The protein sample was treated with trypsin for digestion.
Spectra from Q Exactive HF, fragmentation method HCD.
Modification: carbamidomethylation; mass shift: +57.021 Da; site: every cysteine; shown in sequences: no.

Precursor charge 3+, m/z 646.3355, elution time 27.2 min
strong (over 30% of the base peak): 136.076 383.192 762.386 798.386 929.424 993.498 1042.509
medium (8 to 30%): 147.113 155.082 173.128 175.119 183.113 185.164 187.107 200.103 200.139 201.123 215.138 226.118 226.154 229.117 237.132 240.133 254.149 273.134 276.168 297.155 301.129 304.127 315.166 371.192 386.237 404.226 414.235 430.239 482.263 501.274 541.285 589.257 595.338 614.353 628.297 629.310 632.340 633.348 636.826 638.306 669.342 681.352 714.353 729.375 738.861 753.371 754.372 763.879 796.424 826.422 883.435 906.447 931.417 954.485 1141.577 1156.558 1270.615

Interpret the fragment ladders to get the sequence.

The precursor appears at m/z 646.3355 with charge 3+; its neutral mass is 1935.985 Da.

y series (read from the C-terminus; start 19.018, water plus a proton):
y1 175.119: +156.101 = R
y2 276.168: +101.049 = T
y3 404.226: +128.058 = Q
y4 541.285: +137.059 = H
y5 669.342: +128.057 = Q
y6 798.386: +129.044 = E
y7 929.424: +131.038 = M
y8 1042.509: +113.085 = L/I
y9 1141.577: +99.068 = V
y10 1270.615: +129.038 = E
Going from the last y ion to the whole peptide (MH+): 666.38 = a gap, left open

b ions: N-terminus first, starting mass one proton (1.007):
b2 200.139: +199.132 = tentatively A + K, order unknown
b3 315.166: +115.027 = D
b4 414.235: +99.069 = V
b? 796.424: +382.189 = a gap, left open

From b 414.235, y 1270.615 and the neutral mass: 253.15 = tentatively P + R, order unknown

Sequence with mass gaps: [gap 199.132]DV[gap 253.15]EVLMEQHQTR. Leu and Ile weigh the same, so both are written L.

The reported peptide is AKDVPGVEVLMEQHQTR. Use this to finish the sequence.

- AK: calculated 199.132, observed 199.132
- PGV: calculated 253.143, observed 253.15
Peptide mass: 1935.984 Da (calculated).

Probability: 0.99
Assigned peaks: 762.386 y(13)^2, 1042.509 y(8), 929.424 y(7), 798.386 y(6), 383.192 int(PGVE), 200.139 b(2), 175.119 y(1), 315.166 b(3), 201.123 int(VE-CO), 669.342 y(5), 1141.577 y(9), 1270.615 y(10), 482.263 int(PGVEV), 541.285 y(4), 155.082 int(PG), 254.149 int(VPG), 414.235 b(4), 404.226 y(3), 183.113 b(2)-NH3, 276.168 y(2), 796.424 b(8), 386.237 a(4), 229.117 int(VE), 297.155 b(3)-H2O